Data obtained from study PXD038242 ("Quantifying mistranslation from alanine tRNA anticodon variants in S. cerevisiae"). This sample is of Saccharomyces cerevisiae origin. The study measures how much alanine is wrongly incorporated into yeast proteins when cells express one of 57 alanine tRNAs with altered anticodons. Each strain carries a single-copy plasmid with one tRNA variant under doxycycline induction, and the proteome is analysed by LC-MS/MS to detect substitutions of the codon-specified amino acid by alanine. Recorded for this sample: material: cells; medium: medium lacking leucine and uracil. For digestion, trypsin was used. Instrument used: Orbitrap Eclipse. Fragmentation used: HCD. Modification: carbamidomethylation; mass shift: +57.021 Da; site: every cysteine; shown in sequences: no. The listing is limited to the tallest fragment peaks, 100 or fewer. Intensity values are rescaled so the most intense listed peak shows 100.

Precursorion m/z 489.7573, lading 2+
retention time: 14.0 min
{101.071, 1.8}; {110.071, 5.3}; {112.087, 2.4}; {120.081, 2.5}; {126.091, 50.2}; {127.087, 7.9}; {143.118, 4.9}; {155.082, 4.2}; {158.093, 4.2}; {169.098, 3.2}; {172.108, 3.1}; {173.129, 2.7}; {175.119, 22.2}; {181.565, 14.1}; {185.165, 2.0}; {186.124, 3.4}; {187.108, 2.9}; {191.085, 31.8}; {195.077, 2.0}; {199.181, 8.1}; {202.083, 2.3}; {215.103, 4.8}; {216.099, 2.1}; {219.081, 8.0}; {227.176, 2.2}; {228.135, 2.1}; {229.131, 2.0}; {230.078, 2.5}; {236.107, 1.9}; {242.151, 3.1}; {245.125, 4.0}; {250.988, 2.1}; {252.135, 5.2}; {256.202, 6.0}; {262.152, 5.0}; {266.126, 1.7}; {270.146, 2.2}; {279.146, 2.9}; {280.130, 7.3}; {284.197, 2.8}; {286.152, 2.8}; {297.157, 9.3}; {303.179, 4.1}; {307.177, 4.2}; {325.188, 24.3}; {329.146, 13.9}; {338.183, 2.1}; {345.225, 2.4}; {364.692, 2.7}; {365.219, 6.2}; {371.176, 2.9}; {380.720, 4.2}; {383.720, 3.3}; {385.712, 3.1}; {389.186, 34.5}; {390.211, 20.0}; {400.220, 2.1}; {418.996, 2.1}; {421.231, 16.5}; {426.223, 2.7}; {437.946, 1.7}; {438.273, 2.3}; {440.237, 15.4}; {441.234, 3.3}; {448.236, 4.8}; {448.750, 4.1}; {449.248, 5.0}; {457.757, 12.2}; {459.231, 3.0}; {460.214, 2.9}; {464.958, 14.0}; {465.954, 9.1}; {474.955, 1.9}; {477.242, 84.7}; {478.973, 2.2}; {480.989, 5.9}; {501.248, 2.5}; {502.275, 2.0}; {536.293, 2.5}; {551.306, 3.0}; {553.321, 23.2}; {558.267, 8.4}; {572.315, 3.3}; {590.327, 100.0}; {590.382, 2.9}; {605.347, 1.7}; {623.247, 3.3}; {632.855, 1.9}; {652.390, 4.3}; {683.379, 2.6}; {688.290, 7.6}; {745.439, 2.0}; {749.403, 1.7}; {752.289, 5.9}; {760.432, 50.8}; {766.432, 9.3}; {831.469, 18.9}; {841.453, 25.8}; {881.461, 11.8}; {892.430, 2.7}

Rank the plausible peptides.
M[+15.9949]AK[+42.0106]LSGASR (confident)

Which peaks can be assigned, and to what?
112.087 immonium R-NH3, 126.091 immonium K(ac)-NH3, 143.118 immonium K(ac), 155.082 b2-CH4SO, 158.093 y1-NH3, 175.119 y1, 191.085 a2, 216.099 SGA internal, 219.081 b2, 242.151 AK[+42.0106] internal, 245.125 y2-NH3, 256.202 K[+42.0106]L-CO internal, 262.152 y2, 284.197 K[+42.0106]L internal, 286.152 b5-H2O++, 325.188 b3-CH4SO, 371.176 b3-H2O, 380.720 y7++, 389.186 b3, 390.211 y4, 438.273 b4-CH4SO, 457.757 precursor-CH4SO++, 459.231 y5-H2O, 460.214 y5-NH3, 477.242 y5, 502.275 b4, 572.315 y6-H2O, 590.327 y6, 760.432 y7, 831.469 y8

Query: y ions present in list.
y1, y2, y4, y5, y6, y7 and y8.